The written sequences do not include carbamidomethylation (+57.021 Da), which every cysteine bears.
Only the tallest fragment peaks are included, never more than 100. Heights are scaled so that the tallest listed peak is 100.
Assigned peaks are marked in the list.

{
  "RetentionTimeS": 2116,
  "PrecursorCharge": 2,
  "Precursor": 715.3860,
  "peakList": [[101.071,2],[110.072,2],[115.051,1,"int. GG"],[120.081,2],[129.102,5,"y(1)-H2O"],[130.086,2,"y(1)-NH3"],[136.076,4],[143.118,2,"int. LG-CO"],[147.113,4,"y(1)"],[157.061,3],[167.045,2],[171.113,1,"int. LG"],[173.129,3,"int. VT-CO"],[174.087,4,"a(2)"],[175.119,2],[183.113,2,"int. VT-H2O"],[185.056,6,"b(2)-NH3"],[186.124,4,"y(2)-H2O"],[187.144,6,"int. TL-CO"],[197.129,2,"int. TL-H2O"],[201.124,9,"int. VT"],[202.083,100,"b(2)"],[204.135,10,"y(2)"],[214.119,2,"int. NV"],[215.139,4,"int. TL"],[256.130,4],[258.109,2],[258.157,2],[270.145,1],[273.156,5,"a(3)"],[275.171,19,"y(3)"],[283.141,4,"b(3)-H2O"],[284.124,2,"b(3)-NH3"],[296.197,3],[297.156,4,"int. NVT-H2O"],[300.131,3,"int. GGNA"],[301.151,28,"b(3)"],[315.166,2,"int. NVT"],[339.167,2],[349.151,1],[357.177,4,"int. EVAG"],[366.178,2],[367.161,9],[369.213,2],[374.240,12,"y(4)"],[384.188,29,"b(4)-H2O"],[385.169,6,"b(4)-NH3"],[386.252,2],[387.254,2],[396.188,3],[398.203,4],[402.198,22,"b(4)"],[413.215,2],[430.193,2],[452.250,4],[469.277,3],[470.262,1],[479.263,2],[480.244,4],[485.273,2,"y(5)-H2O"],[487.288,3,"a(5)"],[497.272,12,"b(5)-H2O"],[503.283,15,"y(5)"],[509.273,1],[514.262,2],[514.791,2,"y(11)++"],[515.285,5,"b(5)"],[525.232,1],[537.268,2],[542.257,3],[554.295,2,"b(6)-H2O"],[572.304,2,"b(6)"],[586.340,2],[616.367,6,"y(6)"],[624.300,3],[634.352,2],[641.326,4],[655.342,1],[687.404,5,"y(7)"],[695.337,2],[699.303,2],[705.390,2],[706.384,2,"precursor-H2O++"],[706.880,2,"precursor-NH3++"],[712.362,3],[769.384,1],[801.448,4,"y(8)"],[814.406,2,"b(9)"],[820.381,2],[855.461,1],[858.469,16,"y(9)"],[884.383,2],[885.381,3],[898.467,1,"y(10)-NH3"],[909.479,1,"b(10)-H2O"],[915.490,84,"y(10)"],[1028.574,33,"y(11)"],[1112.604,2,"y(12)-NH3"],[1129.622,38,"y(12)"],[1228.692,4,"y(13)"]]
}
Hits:
#1 SNVTLGGNAIEVAGK: high
Chemical formula: C60H104N18O22; Calculated mass: 1428.7573 Da; Error: +0.1 ppm; Bond coverage: 13 of 14; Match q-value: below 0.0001; Source protein: Thiol peroxidase (tpx, Q0K6X1); Residues: 2-16; Organism: Cupriavidus necator; Order not fixed by the main ion series: S1-N2

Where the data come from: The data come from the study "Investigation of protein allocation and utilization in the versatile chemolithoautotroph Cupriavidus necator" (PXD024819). Organism(s): Cupriavidus necator H16. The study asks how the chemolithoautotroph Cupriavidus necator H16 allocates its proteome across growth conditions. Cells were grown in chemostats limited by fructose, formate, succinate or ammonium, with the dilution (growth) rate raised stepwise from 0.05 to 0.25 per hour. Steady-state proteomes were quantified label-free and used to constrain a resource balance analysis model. Experimental condition: strain: H16 (DSM 428); genome: GCA_000009285.2; material: whole cells; setting: chemostat steady state; medium: minimal medium, ammonium limitation (fructose carbon source); dilution rate: 0.25 per hour. Protease used: trypsin. Instrument and fragmentation method: Q Exactive HF, HCD.